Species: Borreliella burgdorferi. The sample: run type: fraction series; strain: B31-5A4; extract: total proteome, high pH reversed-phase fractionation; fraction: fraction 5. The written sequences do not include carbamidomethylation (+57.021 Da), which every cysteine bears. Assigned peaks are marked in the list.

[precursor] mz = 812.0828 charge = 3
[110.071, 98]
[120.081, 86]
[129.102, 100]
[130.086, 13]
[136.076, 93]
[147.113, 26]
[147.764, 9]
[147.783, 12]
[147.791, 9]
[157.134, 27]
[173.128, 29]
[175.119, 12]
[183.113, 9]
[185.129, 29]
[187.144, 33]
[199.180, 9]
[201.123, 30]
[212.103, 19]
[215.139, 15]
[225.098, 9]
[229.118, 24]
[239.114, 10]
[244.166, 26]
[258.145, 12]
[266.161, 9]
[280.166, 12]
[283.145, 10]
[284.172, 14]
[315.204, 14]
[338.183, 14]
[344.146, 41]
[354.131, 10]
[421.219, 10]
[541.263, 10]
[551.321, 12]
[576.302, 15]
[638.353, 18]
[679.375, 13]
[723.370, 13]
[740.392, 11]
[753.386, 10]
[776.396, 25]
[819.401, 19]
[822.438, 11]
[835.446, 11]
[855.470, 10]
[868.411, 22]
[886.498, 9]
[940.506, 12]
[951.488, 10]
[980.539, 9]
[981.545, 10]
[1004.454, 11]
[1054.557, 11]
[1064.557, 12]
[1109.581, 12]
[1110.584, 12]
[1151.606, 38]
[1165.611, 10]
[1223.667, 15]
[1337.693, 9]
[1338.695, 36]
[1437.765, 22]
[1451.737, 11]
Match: no confident match
Precursor neutral mass: 2433.227 Da